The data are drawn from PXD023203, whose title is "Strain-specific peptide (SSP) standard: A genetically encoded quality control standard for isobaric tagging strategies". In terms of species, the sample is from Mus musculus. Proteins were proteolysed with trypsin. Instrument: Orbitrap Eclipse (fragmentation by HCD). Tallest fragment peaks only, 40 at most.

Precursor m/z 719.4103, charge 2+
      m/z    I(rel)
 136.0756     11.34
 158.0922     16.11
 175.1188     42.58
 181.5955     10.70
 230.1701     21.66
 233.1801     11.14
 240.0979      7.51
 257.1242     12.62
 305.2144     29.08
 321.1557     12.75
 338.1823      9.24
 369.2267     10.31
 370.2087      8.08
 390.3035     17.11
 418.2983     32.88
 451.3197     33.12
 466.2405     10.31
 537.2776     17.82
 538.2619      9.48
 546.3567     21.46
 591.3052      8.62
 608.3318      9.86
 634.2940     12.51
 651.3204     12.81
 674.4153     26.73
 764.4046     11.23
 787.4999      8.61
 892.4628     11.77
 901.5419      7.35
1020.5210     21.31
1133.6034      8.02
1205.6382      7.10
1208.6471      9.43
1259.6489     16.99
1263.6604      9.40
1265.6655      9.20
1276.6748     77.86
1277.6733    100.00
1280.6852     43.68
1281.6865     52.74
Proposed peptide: (tmtpro)-LQQLNAQYR
Conf.: very strong
Modifications: a TMTpro tag on the N-terminus; Formula: C57[13C]7H105N17[15N]2O18; Mass error: -0.0 ppm; Explained intensity: 42%; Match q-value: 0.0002; Protein match: 2-oxo-4-hydroxy-4-carboxy-5-ureidoimidazoline decarboxylase (Urad, Q283N4); Residues whose order the peaks leave open: none
Fragment annotation: Imm-Y = 136.0756, y1-NH3 = 158.0922, y1 = 175.1188, whole tag = 305.2144, y2-NH3 = 321.1557, y2 = 338.1823, QQL internal = 370.2087, a1 = 390.3035, b1 = 418.2983, y3 = 466.2405, y4 = 537.2776, b2 = 546.3567, y5-NH3 = 634.2940, y5 = 651.3204, b3 = 674.4153, y6 = 764.4046, b4 = 787.4999, y7 = 892.4628, b5 = 901.5419, y8 = 1020.5210